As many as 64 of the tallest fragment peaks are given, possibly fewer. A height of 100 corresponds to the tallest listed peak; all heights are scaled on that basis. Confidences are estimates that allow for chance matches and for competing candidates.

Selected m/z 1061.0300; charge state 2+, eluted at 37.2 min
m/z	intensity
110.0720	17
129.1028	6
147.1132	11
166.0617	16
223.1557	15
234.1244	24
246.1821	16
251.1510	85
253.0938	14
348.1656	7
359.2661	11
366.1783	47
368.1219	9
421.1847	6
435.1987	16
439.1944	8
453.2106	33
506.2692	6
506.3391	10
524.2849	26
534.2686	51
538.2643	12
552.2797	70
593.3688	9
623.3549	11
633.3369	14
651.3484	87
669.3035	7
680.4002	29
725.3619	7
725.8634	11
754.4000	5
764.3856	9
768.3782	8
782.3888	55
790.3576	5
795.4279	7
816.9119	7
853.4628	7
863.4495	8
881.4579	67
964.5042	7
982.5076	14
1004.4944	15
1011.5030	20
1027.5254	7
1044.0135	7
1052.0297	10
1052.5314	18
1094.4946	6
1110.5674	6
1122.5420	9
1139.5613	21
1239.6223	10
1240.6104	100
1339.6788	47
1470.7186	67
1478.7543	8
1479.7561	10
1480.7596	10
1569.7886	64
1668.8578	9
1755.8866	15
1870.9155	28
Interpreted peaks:
y1 147.1132
y2 246.1821
y3 359.2661
y4 506.3391
y5 593.3688
y6 680.4002
y7 795.4279
y9 1011.5030
y10 1139.5613
y11 1240.6104
y12 1339.6788
y13 1470.7186
y14 1569.7886
y15 1668.8578
y16 1755.8866
y17 1870.9155
y18²⁺ 1004.4944
b2 251.1510
b3 366.1783
b4 453.2106
b5 552.2797
b6 651.3484
b7 782.3888
b8 881.4579
b9 982.5076
b10 1110.5674
y1-H2O 129.1028
y10-NH3 1122.5420
b3-H2O 348.1656
b4-H2O 435.1987
b5-H2O 534.2686
b6-H2O 633.3369
b7-H2O 764.3856
b8-H2O 863.4495
b9-H2O 964.5042
a2 223.1557
a5 524.2849
a6 623.3549
a8 853.4628
precursor-H2O²⁺ 1052.0297
int HD 253.0938
int HDSV 439.1944
Imm-H 110.0720
precursor-H2O²⁺ isotope 1052.5314
Candidate sequences:
1. LHDSVVMVTQESDSSFLVK | 99%
Theoretical neutral mass: 2120.0460 Da
Error: -0.2 ppm
Share of listed intensity explained: 87%
Backbone bonds with an ion: 17 of 18
Neutral mass: 2120.045 Da

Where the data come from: Species: Homo sapiens. The proteins were cleaved with trypsin. Fragmentation: HCD.